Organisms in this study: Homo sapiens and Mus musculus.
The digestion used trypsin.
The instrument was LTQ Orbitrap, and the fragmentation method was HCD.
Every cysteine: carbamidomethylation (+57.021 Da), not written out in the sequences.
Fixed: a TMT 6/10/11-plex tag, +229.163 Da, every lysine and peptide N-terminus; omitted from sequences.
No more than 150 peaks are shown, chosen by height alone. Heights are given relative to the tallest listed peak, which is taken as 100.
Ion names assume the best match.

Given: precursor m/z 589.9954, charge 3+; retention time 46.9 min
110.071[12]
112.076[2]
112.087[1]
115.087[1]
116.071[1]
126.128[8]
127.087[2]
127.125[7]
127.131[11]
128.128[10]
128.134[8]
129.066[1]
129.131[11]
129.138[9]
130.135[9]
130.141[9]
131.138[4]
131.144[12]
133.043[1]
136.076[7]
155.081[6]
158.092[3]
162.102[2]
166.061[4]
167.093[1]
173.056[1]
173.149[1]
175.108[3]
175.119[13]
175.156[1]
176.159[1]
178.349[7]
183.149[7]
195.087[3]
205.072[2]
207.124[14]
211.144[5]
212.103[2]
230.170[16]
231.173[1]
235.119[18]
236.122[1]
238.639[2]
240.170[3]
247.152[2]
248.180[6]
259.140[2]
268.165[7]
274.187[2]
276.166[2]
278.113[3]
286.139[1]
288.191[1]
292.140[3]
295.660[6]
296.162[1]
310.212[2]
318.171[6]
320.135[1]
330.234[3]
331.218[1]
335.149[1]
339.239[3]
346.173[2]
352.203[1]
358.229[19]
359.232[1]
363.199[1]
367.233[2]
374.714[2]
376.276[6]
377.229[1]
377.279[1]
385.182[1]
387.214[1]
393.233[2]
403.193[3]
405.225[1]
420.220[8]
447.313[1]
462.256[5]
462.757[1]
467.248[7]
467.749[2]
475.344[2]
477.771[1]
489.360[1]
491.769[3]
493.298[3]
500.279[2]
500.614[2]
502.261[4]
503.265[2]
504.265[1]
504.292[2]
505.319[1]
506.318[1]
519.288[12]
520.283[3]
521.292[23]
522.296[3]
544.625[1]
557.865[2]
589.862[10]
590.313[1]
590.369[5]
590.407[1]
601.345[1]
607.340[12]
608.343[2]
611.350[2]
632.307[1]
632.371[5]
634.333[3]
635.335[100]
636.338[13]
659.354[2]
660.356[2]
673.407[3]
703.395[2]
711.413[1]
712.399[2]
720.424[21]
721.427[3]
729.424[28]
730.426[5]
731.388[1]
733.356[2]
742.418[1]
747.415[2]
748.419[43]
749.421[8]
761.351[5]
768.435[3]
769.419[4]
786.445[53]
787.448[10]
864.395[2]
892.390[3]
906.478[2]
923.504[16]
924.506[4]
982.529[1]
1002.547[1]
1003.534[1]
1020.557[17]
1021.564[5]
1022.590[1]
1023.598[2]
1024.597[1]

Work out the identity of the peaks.
635.335 b3
786.445 y8
748.419 b4
729.424 y7
521.292 b2
720.424 a4
358.229 b1
235.119 int PH
1020.557 y10
923.504 y9
230.170 tag ion
207.124 int PH-CO
636.338 b3 isotope
175.119 y1
131.144 reporter
110.071 imm(H)
519.288 y5
607.340 a3
127.131 reporter
129.131 reporter
128.128 reporter
787.448 y8 isotope
130.135 reporter
129.138 reporter
130.141 reporter
126.128 reporter
749.421 b4 isotope
128.134 reporter
420.220 y4
127.125 reporter
136.076 imm(Y)
183.149 int IP-CO
268.165 int GPI
155.081 int GP
1021.564 y10 isotope
632.371 y6
730.426 y7 isotope
211.144 int IP
462.256 y9++
769.419 y8-NH3
924.506 y9 isotope
131.138 reporter
502.261 y5-NH3
158.092 y1-NH3
195.087 int HG
330.234 a1
520.283 b7++
721.427 a4 isotope
292.140 int PHG
493.298 a2
278.113 int YN
403.193 y4-NH3
768.435 y8-H2O
491.769 b6++
522.296 b2 isotope
259.140 y2-NH3
127.087 int GP-CO
906.478 y9-NH3
367.233 int GPIV
608.343 a3 isotope
276.166 y2
310.212 int PIV
712.399 y7-NH3
346.173 y3-NH3
703.395 b11++
503.265 y5-NH3 isotope
231.173 tag ion isotope
405.225 int IPHG
462.757 y9++ isotope
1002.547 y10-H2O
711.413 y7-H2O
982.529 b6
1003.534 y10-NH3
363.199 y3
731.388 b4-NH3
601.345 int PHGPIV
112.087 imm(R-NH3)
359.232 b1 isotope
236.122 int PH isotope
167.093 int HG-CO

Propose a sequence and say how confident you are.
#1 QYNIPHGPIVGSTR, very strong

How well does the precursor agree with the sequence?
Calculation gives m/z 589.9950, hence an error of +0.7 ppm.

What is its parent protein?
Emerin (Emd, O08579, Mus musculus), residues 18 to 31.

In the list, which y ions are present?
y1, y2, y3, y4, y5, y6, y7, y8, y9 and y10.

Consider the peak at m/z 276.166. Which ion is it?
The peak at m/z 276.166 comes from y2, that is, the last 2 residues (TR), charge 1+.